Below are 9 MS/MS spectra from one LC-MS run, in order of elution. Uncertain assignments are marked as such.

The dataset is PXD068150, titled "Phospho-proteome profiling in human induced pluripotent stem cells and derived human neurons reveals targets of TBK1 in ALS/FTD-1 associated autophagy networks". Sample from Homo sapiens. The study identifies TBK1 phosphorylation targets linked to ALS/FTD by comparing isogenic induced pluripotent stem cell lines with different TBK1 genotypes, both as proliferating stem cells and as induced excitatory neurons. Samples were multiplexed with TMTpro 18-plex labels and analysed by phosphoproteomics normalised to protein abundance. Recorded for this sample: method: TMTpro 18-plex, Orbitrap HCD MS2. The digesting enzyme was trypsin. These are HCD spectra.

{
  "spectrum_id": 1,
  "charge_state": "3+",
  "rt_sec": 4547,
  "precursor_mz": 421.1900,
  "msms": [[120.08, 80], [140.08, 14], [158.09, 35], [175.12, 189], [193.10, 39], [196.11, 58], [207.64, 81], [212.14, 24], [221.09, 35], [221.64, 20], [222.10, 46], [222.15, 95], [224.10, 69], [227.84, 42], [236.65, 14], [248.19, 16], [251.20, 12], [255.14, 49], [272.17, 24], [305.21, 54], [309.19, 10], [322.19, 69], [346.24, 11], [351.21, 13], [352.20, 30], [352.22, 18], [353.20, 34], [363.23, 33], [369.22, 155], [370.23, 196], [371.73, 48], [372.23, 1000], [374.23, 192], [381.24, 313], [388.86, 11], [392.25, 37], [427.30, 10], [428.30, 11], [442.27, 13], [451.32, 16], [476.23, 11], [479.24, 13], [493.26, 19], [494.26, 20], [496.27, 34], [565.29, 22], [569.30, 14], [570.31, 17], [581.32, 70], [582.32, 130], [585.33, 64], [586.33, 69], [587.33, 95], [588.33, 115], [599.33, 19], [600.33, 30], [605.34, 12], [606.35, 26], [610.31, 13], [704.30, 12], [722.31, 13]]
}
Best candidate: (tmtpro)-HS(ph)SEDFR - 0.50 / (tmtpro)-HSS(ph)EDFR - 0.30 / none of these - 0.20
Protein match: RNA-binding protein 12B (RBM12B, Q8IXT5)
Peak labels for the leading candidate: 175.12 (y1+); 120.08 (immonium F); 322.19 (y2+); 305.21 (cleaved tag); 158.09 (y1-NH3+); 221.64 (b1++); 722.31 (y6-H3PO4+); 442.27 (b1+)

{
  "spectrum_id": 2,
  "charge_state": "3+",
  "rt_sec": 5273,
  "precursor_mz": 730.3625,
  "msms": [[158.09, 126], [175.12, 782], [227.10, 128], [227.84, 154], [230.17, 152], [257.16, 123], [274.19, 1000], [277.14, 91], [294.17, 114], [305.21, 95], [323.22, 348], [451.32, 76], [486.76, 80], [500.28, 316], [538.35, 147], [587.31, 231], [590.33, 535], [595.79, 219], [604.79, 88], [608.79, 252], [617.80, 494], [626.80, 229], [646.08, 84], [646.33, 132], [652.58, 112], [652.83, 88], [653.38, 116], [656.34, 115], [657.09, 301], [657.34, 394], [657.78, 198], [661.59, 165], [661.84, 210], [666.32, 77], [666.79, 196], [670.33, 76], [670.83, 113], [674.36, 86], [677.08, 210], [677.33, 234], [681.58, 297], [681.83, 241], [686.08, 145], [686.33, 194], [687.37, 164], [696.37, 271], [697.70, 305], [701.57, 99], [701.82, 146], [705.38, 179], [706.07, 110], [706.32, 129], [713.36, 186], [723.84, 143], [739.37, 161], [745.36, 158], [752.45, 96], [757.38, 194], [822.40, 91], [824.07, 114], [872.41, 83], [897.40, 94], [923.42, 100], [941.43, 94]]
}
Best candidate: (tmtpro)-RPS(ph)TEDTHEVDSK(tmtpro) - 0.55 / (tmtpro)-RPST(ph)EDTHEVDSK(tmtpro) - 0.35
Protein match: Transient receptor potential cation channel subfamily M member 7 (TRPM7, Q96QT4)
Peak labels for the leading candidate: 697.70 (prec-H3PO4+++); 538.35 (y2+); 653.38 (y3+); 670.83 (b9-H3PO4++ iso1); 752.45 (y4+); 305.21 (cleaved tag); 486.76 (b6-H3PO4++); 670.33 (b9-H3PO4++); 451.32 (y1+)

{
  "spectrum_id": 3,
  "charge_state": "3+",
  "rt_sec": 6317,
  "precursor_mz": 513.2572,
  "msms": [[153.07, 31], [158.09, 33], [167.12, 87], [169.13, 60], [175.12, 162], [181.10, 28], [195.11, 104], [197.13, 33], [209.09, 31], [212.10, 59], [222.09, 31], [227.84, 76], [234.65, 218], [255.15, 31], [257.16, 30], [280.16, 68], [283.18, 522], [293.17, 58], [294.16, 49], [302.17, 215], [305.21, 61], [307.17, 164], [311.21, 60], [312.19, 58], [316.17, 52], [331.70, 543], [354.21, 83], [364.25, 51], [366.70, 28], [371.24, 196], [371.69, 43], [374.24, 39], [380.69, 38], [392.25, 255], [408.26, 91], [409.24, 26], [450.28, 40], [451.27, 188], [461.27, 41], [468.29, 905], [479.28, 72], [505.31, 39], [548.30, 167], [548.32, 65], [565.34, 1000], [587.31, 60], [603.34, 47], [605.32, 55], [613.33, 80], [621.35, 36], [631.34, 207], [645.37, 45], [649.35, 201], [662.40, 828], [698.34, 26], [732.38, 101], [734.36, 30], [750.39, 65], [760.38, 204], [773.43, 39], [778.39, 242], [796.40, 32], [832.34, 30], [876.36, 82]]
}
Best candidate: (tmtpro)-SSS(ph)TEPPPPVR - 0.80 / (tmtpro)-SSST(ph)EPPPPVR - 0.15
Protein match: Cleavage and polyadenylation specificity factor subunit 7 (CPSF7, Q8N684)
Peak labels for the leading candidate: 565.34 (y5+); 468.29 (y4+); 662.40 (y6+); 331.70 (y6++); 283.18 (y5++); 392.25 (b1+); 778.39 (b5-H3PO4+); 234.65 (y4++); 649.35 (b4-H3PO4+); 371.24 (y3+); 451.27 (y4-NH3+); 548.30 (b3-H3PO4+); 175.12 (y1+); 195.11 (int PP); 167.12 (int PP-CO); 354.21 (y3-NH3+); 876.36 (b5+); 479.28 (b2+); 548.32 (y5-NH3+); 305.21 (cleaved tag); 169.13 (int PV-CO); 364.25 (a1+); 645.37 (y6-NH3+); 461.27 (b2-H2O+); 450.28 (y4-H2O+); 773.43 (y7-H2O+); 158.09 (y1-NH3+); 197.13 (int PV); 257.16 (y2-NH3+)

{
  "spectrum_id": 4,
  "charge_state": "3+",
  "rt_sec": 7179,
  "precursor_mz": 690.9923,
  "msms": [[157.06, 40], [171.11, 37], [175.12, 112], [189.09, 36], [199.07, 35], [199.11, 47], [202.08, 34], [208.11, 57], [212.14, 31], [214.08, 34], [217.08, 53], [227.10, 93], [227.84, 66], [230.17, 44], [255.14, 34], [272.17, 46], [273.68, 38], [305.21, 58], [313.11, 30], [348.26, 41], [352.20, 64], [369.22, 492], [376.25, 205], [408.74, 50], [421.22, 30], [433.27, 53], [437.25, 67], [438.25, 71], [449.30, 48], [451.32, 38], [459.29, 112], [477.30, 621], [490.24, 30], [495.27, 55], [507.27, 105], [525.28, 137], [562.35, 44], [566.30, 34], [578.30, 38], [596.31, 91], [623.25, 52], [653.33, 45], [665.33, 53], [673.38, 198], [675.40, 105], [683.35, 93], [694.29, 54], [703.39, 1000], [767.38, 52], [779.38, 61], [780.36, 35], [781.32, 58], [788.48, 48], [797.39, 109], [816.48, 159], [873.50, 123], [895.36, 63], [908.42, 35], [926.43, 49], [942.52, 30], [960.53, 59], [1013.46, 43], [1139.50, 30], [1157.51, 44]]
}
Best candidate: (tmtpro)-ATPELGSSENSASS(ph)PPR - 0.98
Protein match: Fanconi anemia group J protein (BRIP1, Q9BX63)
Peak labels: 703.39 (b4+); 477.30 (b2+); 369.22 (y3+); 376.25 (b1+); 816.48 (b5+); 525.28 (y5-H3PO4+); 873.50 (b6+); 175.12 (y1+); 459.29 (b2-H2O+); 797.39 (y8-H3PO4+); 675.40 (a4+); 227.10 (int PE); 683.35 (y7-H3PO4+); 596.31 (y6-H3PO4+); 438.25 (y4-H3PO4+); 352.20 (y3-NH3+); 895.36 (y8+); 960.53 (b7+); 781.32 (y7+); 305.21 (cleaved tag); 694.29 (y6+); 217.08 (int SE); 623.25 (y5+); 926.43 (y9-H3PO4+); 449.30 (a2+); 788.48 (a5+); 199.11 (int TP); 272.17 (y2+); 1157.51 (y12-H3PO4+); 1013.46 (y10-H3PO4+); 348.26 (a1+); 171.11 (int LG); 189.09 (int SE-CO); 199.07 (int SE-H2O); 202.08 (int NS); 255.14 (y2-NH3+); 942.52 (b7-H2O+)

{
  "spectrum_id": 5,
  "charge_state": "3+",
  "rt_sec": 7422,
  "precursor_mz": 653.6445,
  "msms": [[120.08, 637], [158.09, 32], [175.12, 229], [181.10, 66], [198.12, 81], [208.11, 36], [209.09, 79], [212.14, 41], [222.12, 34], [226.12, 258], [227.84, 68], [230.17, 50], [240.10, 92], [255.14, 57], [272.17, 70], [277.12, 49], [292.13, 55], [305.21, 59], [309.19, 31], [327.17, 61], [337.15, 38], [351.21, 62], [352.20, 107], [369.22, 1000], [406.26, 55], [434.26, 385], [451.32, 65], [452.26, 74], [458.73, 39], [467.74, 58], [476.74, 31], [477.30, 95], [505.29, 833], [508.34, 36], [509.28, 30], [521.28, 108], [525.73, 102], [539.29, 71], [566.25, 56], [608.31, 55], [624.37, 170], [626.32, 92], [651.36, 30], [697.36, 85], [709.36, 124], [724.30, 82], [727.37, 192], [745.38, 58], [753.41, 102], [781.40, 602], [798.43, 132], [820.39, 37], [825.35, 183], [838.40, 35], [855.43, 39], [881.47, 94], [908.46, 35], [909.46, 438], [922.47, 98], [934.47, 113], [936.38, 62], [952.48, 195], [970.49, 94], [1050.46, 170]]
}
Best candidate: (tmtpro)-EAFEQPQTSST(ph)PPR - 0.90 / (tmtpro)-EAFEQPQTSS(ph)TPPR - 0.05
Protein match: Dual specificity mitogen-activated protein kinase kinase 6 (MAP2K6, P52564)
Peak labels for the leading candidate: 369.22 (y3+); 505.29 (b2+); 120.08 (immonium F); 781.40 (b4+); 909.46 (b5+); 434.26 (b1+); 226.12 (int QP); 175.12 (y1+); 952.48 (y9-H3PO4+); 727.37 (y7-H3PO4+); 825.35 (y7+); 624.37 (a3+); 1050.46 (y9+); 352.20 (y3-NH3+); 525.73 (y9++); 753.41 (a4+); 477.30 (a2+); 881.47 (a5+); 626.32 (y6-H3PO4+); 724.30 (y6+); 198.12 (int QP-CO); 452.26 (y4-H3PO4+); 539.29 (y5-H3PO4+); 272.17 (y2+); 936.38 (y8-NH3+); 351.21 (y3-H2O+); 327.17 (int PQT); 305.21 (cleaved tag); 255.14 (y2-NH3+); 406.26 (a1+); 277.12 (int FE); 855.43 (y8-H3PO4+); 158.09 (y1-NH3+); 476.74 (y9-H3PO4++)

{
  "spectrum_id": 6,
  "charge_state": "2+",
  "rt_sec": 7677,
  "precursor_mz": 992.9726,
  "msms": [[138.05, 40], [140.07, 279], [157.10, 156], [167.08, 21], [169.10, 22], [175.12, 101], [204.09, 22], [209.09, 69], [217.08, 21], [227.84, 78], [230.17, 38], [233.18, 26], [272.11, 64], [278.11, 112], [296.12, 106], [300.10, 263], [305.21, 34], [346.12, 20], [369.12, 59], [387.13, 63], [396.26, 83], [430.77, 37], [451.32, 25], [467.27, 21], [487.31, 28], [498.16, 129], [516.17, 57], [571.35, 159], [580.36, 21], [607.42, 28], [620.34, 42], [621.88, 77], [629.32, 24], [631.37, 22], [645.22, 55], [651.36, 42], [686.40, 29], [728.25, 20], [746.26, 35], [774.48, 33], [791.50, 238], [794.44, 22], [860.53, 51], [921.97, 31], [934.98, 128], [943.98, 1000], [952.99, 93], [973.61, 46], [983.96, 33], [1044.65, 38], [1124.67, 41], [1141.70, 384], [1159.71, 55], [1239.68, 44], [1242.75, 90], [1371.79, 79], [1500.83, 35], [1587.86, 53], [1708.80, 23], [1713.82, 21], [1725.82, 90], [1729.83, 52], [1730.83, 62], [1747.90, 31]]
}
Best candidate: (ac)-PC(cam)SEETPAIS(ph)PSK(tmtpro)R - 0.99
Protein match: Isoform 2 of Deoxyuridine 5'-triphosphate nucleotidohydrolase, mitochondrial (DUT, P33316-2)
Peak labels: 943.98 (prec-H3PO4++); 1141.70 (y8-H3PO4+); 140.07 (b1+); 300.10 (b2+); 791.50 (y4+); 571.35 (y8-H3PO4++); 498.16 (b4-H2O+); 175.12 (y1+); 1242.75 (y9-H3PO4+); 1371.79 (y10-H3PO4+); 621.88 (y9-H3PO4++); 272.11 (a2+); 387.13 (b3+); 369.12 (b3-H2O+); 516.17 (b4+); 645.22 (b5+); 1587.86 (y12-H3PO4+); 860.53 (y5-H3PO4+); 973.61 (y6-H3PO4+); 1239.68 (y8+); 620.34 (y8++); 1044.65 (y7-H3PO4+); 746.26 (b6+); 1500.83 (y11-H3PO4+); 305.21 (cleaved tag); 774.48 (y4-NH3+); 983.96 (prec-H2O++); 1747.90 (y13-H3PO4+); 686.40 (y10-H3PO4++); 607.42 (y2+); 169.10 (int PA); 794.44 (y12-H3PO4++); 217.08 (int SE); 728.25 (b6-H2O+); 346.12 (int SEE)

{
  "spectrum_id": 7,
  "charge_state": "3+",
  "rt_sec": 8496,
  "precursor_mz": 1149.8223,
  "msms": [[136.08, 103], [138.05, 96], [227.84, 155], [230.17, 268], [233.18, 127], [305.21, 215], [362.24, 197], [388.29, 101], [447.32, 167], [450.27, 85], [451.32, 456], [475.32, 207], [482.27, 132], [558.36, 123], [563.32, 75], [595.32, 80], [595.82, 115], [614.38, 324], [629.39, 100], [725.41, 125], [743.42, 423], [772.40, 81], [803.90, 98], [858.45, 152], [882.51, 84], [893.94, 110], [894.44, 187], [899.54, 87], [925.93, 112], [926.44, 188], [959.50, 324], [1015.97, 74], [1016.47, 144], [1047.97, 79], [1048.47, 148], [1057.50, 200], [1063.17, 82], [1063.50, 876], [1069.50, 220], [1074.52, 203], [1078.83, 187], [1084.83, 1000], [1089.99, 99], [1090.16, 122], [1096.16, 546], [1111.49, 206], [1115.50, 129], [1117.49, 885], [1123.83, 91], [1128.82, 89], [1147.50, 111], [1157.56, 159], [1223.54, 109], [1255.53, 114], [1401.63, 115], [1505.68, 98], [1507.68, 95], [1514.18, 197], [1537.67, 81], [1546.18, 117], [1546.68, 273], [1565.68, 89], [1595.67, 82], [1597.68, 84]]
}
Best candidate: (tmtpro)-GLM(ox)AGGRPEGQYS(ph)EDEDT(ph)DTDEYK(tmtpro) - 0.99
Protein match: Chaperone Ric-8A (RIC8A, Q9NPQ8)
Peak labels: 451.32 (y1+); 743.42 (y3+); 614.38 (y2+); 959.50 (y5+); 305.21 (cleaved tag); 475.32 (b2+); 1074.52 (y6+); 1057.50 (y6-NH3+); 362.24 (b1+); 926.44 (b15-H3PO4++ iso1); 447.32 (a2+); 1157.56 (y7-H3PO4+); 858.45 (y4+); 1048.47 (b17-H3PO4++ iso1); 482.27 (b7++); 725.41 (y3-H2O+); 558.36 (b3-CH4SO+); 1401.63 (y9-H3PO4+); 595.82 (b9++ iso1); 1255.53 (y7+); 925.93 (b15-H3PO4++); 136.08 (immonium Y); 629.39 (b4-CH4SO+); 803.90 (b13-H3PO4++); 899.54 (b7-CH4SO+); 595.32 (b9++); 1047.97 (b17-H3PO4++)

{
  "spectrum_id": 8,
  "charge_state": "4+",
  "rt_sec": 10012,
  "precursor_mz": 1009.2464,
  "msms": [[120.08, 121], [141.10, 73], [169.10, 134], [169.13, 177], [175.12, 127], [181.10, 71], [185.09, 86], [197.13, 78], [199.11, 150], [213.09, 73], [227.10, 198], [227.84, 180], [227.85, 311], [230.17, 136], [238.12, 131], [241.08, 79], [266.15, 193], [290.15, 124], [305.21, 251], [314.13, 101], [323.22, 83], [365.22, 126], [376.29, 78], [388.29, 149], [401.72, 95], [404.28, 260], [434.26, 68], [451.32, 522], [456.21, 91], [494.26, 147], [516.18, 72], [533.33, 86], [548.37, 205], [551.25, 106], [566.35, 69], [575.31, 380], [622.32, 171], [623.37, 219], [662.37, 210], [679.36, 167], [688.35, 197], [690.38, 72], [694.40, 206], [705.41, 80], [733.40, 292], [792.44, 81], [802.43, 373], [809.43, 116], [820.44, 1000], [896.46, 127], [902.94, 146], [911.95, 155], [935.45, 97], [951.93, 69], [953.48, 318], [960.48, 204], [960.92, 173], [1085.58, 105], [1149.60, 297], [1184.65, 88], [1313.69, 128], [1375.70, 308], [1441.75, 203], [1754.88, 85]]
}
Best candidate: (tmtpro)-VEEASPPAVQQPTDPAS(ph)PTVATTPEPVGSDAGDK(tmtpro) - 0.55 / (tmtpro)-VEEASPPAVQQPTDPASPTVATT(ph)PEPVGSDAGDK(tmtpro) - 0.15 / (tmtpro)-VEEASPPAVQQPT(ph)DPASPTVATTPEPVGSDAGDK(tmtpro) - 0.05 / (tmtpro)-VEEASPPAVQQPTDPASPT(ph)VATTPEPVGSDAGDK(tmtpro) - 0.05 / none of these - 0.20
Protein match: DNA (cytosine-5)-methyltransferase 3A (DNMT3A, Q9Y6K1)
Peak labels for the leading candidate: 820.44 (b5+); 451.32 (y1+); 575.31 (y9++); 802.43 (b5-H2O+); 953.48 (y7+); 1375.70 (y11+); 1149.60 (y9+); 733.40 (b4+); 404.28 (b1+); 305.21 (cleaved tag); 623.37 (y3+); 662.37 (b3+); 694.40 (y4+); 227.10 (int PE); 688.35 (y11++); 266.15 (int PPA); 169.13 (int PV-CO); 199.11 (int PT); 169.10 (int PA); 896.46 (y6+); 365.22 (int PPAV); 809.43 (y5+); 1085.58 (b8+); 314.13 (int PTD); 456.21 (int PVGSD); 1184.65 (b9+); 533.33 (b2+); 185.09 (int SP); 792.44 (a5+); 705.41 (a4+); 376.29 (a1+); 197.13 (int PV); 141.10 (int PA-CO); 213.09 (int DP); 181.10 (int PT-H2O); 566.35 (y2+)

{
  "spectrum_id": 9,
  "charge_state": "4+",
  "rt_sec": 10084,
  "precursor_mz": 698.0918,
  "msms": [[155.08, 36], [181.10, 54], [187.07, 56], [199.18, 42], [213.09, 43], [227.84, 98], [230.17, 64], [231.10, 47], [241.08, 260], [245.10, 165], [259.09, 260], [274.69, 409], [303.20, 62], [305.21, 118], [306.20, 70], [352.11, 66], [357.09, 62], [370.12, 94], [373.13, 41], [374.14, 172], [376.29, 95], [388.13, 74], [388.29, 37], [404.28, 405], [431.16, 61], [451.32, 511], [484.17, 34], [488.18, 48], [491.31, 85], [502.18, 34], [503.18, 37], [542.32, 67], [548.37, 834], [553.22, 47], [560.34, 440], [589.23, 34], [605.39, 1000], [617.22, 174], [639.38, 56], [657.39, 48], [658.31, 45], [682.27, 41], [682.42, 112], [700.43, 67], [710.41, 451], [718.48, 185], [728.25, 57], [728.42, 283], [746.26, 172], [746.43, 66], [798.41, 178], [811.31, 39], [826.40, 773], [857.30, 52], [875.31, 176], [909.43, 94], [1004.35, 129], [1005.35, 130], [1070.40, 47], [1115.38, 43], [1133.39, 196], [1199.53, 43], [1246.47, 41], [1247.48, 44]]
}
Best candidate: (tmtpro)-VSS(ph)PAPM(ox)EGGEEEEELLGPK(tmtpro) - 0.98
Protein match: AT-rich interactive domain-containing protein 1A (ARID1A, O14497)
Peak labels: 605.39 (y3+); 548.37 (y2+); 826.40 (b5+); 451.32 (y1+); 560.34 (b3-H3PO4+); 274.69 (y2++); 404.28 (b1+); 728.42 (b5-H3PO4+); 241.08 (int EE-H2O); 259.09 (int EE); 718.48 (y4+); 798.41 (a5+); 617.22 (int PM(ox)EGGE); 374.14 (int PM(ox)E); 245.10 (int PM(ox)); 305.21 (cleaved tag); 376.29 (a1+); 370.12 (int EEE-H2O); 491.31 (b2+); 388.13 (int EEE); 303.20 (y3++); 431.16 (int PM(ox)EG); 187.07 (int EG); 657.39 (b4-H3PO4+); 488.18 (int PM(ox)EGG); 231.10 (int EE-CO); 658.31 (b3+); 1199.53 (b8+); 373.13 (int EGGE); 155.08 (int GP)